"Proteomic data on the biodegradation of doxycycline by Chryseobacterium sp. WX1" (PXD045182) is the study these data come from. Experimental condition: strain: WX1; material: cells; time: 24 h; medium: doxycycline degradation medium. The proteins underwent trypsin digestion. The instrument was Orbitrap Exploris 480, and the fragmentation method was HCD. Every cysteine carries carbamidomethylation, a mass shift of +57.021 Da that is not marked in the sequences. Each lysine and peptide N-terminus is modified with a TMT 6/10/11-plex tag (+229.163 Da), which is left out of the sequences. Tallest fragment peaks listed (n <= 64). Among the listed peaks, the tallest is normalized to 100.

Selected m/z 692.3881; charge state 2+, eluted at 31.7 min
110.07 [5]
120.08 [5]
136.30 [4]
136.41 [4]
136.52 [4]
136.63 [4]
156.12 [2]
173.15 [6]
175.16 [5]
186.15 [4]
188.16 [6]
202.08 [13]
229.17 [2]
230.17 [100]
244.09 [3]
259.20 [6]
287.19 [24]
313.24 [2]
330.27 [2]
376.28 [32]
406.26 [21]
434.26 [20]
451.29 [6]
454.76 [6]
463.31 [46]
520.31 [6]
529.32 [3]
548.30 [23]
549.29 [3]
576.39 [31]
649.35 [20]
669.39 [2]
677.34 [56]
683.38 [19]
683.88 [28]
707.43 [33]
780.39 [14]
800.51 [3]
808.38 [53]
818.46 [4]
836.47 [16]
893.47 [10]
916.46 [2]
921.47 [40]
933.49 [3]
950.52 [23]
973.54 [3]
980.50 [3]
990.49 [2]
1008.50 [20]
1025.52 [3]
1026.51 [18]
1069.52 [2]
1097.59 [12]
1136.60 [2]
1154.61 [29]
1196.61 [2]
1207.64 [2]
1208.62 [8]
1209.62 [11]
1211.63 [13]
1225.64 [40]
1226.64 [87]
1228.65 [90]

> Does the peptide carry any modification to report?
No modifications to list.

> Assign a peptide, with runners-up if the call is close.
{"GFNEMLSK": 0.99}

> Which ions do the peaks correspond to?
376.28: y1 | 463.31: y2 | 576.39: y3 | 707.43: y4 | 836.47: y5 | 950.52: y6 | 1097.59: y7 | 287.19: b1 | 434.26: b2 | 548.30: b3 | 677.34: b4 | 808.38: b5 | 921.47: b6 | 1008.50: b7 | 818.46: y5-H2O | 933.49: y6-NH3 | 990.49: b7-H2O | 259.20: a1 | 406.26: a2 | 520.31: a3 | 649.35: a4 | 780.39: a5 | 893.47: a6 | 980.50: a7 | 683.38: prec-H2O²⁺ | 683.88: prec-NH3²⁺ | 244.09: NE internal | 120.08: imm F | 230.17: intact tag

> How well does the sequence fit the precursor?
The calculated m/z comes out at 692.3890, for an error of -1.2 ppm.

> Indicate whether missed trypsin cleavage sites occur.
It has none.

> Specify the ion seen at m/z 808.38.
The annotation at m/z 808.38 is b5, which stands for the first 5 residues (GFNEM), charge 1+.

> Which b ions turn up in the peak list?
b1, b2, b3, b4, b5, b6 and b7.